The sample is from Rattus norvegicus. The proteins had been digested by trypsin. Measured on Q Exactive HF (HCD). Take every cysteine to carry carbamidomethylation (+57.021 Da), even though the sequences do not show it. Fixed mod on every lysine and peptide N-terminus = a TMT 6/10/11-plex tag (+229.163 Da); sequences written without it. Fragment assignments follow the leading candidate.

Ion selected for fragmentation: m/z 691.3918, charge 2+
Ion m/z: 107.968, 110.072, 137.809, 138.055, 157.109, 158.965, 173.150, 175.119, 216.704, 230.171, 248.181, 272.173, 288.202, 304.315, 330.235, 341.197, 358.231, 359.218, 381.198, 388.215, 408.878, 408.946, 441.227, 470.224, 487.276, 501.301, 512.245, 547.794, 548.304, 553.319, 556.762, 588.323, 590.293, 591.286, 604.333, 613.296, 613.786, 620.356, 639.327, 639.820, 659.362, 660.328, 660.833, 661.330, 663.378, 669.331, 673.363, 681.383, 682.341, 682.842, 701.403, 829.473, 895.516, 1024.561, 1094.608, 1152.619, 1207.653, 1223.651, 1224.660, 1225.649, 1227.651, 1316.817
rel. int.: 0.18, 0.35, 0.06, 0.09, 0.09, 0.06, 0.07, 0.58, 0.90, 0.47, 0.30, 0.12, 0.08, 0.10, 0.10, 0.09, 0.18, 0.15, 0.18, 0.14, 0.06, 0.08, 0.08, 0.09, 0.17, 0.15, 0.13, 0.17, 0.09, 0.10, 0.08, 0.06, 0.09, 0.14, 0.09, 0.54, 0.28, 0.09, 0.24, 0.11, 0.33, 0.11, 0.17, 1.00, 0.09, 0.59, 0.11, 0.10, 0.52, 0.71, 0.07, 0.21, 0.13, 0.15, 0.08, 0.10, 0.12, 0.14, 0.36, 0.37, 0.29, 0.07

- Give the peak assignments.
  110.07 H immonium; 157.11 y1-H2O; 175.12 y1; 230.17 intact tag; 288.20 y2; 330.24 a1; 341.20 y5^2; 358.23 b1; 487.28 b2; 547.79 b7^2; 553.32 y4; 588.32 b3; 604.33 b8^2; 681.38 y5; 701.40 b4; 829.47 b5; 895.52 y7; 1024.56 y8; 1207.65 b8

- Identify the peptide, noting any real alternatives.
  1. QETIQHQLR - 99%

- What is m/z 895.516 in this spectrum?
  m/z 895.516 represents y7, namely the last 7 residues (TIQHQLR), charge 1+.

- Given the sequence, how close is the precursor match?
  Calculation gives m/z 691.3911, hence an error of +1.0 ppm.

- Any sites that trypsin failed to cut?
  No missed sites.

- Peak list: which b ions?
  b1, b2, b3, b4, b5, b7 and b8.